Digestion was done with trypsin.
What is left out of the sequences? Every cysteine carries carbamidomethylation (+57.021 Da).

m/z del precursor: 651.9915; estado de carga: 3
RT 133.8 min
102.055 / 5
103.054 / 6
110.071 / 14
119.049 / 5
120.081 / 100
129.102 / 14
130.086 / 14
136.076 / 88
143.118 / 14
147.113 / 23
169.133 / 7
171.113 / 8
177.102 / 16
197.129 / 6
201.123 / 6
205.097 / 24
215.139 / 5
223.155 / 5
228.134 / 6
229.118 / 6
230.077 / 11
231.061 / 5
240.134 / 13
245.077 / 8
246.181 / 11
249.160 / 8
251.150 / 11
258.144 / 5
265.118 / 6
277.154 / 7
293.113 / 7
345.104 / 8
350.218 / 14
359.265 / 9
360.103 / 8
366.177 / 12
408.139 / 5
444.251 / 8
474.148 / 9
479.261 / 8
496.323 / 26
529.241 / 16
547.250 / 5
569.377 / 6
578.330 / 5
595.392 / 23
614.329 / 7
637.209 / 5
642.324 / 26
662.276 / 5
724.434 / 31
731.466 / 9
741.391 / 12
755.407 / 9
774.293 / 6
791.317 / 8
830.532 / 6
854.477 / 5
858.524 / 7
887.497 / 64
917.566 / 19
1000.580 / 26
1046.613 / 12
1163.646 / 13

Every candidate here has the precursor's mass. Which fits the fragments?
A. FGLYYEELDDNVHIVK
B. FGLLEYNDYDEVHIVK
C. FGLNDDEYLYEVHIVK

FGLNDDEYLYEVHIVK, candidate C. Matches (b and y ions) = 6 for A, 7 for B and 14 for C.

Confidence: high, 99%
Annotation: 120.081: F immonium; 136.076: Y immonium; 887.497: y7; 724.434: y6; 496.323: y4; 1000.580: y8; 205.097: b2; 147.113: y1; 595.392: y5; 529.241: b5-H2O; 177.102: a2; 129.102: y1-H2O; 143.118: int(GL-CO); 350.218: int(VHI); 130.086: y1-NH3; 110.071: H immonium; 1163.646: y9; 366.177: int(EVH); 251.150: int(HI); 230.077: int(ND); 246.181: y2; 359.265: y3; 474.148: int(NDDE); 249.160: int(YL-CO); 444.251: y7++; 791.317: b7; 171.113: int(GL); 245.077: int(DE); 479.261: int(EVHI); 345.104: int(NDD); 360.103: int(DDE); 277.154: int(YL); 293.113: int(EY); 229.118: int(EV); 228.134: int(LN); 774.293: b7-NH3; 265.118: int(EY-CO); 201.123: int(EV-CO); 102.055: E immonium; 662.276: b6; 408.139: int(DEY); 223.155: int(HI-CO); 547.250: b5; 231.061: int(DD)